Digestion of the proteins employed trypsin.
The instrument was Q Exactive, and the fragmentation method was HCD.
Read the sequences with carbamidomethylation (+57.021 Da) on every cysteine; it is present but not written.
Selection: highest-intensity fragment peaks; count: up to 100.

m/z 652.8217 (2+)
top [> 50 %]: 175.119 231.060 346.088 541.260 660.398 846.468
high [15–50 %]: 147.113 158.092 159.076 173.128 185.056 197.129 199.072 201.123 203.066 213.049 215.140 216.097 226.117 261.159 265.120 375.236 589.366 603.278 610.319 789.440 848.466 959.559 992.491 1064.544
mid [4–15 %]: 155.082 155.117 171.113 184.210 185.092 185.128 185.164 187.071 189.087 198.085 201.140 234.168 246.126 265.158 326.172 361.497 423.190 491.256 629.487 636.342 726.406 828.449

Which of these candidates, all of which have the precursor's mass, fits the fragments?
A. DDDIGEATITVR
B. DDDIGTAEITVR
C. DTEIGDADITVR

A; DDDIGEATITVR. Ion matches (b and y): 9 for A, 7 for B and 2 for C.

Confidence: 99%
Peak labels: 175.119 = y1, 375.236 = y3, 589.366 = y5, 660.398 = y6, 789.440 = y7, 846.468 = y8, 959.559 = y9, 231.060 = b2, 346.088 = b3, 158.092 = y1-17, 828.449 = y8-18, 213.049 = b2-18, 203.066 = a2, 159.076 = int GE-28, 171.113 = int IG, 173.128 = int TV-28, 187.071 = int GE, 197.129 = int TI-18, 201.123 = int TV, 215.140 = int TI